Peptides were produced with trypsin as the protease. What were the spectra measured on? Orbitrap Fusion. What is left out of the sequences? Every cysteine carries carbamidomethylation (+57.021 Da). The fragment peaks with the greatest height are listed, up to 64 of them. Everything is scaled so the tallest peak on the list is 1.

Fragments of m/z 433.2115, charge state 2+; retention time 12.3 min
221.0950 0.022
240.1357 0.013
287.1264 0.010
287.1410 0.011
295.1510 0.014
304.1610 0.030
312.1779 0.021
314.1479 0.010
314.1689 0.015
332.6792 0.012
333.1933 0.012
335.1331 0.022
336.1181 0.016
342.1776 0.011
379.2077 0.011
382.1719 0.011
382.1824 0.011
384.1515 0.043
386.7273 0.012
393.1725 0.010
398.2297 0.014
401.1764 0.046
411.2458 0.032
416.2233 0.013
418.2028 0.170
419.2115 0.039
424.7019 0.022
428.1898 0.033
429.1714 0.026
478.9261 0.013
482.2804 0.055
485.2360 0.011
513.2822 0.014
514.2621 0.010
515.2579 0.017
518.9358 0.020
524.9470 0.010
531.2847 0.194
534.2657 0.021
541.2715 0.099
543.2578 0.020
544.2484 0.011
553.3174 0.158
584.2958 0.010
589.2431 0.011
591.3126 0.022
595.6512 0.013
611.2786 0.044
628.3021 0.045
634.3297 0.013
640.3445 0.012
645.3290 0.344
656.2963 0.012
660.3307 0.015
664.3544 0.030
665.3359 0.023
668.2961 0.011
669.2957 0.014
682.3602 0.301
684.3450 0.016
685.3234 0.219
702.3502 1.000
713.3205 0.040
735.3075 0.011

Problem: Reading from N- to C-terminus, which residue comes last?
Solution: R, that is, arginine.

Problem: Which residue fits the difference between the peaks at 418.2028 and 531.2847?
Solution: The gap is 113.0819, which matches leucine or isoleucine (L/I), residue mass 113.0841.

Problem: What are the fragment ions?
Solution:
304.1610  y2 +ER
418.2028  y3 +N
531.2847  y4 +I
645.3290  y5 +N
702.3502  y6 +G
221.0950  b2 +YG
335.1331  b3 +N
401.1764  y3-NH3
513.2822  y4-H2O
514.2621  y4-NH3
628.3021  y5-NH3
684.3450  y6-H2O
685.3234  y6-NH3
544.2484  b5-H2O
424.7019  precursor-NH3 2+
342.1776  int(NIN)

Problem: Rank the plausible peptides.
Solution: YGNINER, probability 0.99
Likely interfering peptide: ALEAAVHR/2 at m/z 433.75, with y2 312.1779, b3 314.1689, y3 411.2458, y4 482.2804, y5 553.3174, y6 682.3602